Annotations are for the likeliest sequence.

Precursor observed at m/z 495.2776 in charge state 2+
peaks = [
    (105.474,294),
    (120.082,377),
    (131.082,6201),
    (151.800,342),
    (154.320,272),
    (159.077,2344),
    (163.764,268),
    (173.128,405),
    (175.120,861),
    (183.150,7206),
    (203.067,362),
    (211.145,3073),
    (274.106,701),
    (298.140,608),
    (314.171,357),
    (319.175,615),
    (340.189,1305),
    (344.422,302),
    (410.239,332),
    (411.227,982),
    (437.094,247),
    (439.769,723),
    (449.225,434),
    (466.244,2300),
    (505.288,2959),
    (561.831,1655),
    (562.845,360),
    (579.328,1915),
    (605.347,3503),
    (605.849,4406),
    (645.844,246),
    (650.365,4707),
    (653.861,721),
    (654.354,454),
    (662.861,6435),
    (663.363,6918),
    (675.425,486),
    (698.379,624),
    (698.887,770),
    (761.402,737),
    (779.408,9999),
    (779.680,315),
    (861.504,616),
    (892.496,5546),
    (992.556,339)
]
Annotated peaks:
mz,ion
175.12,y1
319.18,y3
466.24,y4
579.33,y5
650.37,y6
779.41,y7
892.50,y8
211.15,b2
340.19,b3
411.23,b4
761.40,y7-H2O
183.15,a2
314.17,int LEA
120.08,immonium F
Peptide candidates: {"PLEALFGSR": "99%"}
Error: +6.5 ppm
Cleavages seen: 7 of 8
Protein: Clp protease ClpC (C3Y92_06035, A0A4P6HI48)
Protein positions: 48-56
Order not shown by the fragments: G7-S8

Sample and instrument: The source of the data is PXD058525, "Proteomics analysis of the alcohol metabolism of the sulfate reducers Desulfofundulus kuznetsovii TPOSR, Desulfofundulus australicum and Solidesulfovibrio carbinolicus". Experimental condition: material: cells; genotype: wild type; treatment: electron donor: methanol; dose: 20 mM; medium: sulfate basal medium with cobalt and vitamin B12; time: mid-exponential phase. Digest: trypsin. Acquisition: HCD on Orbitrap Exploris 480.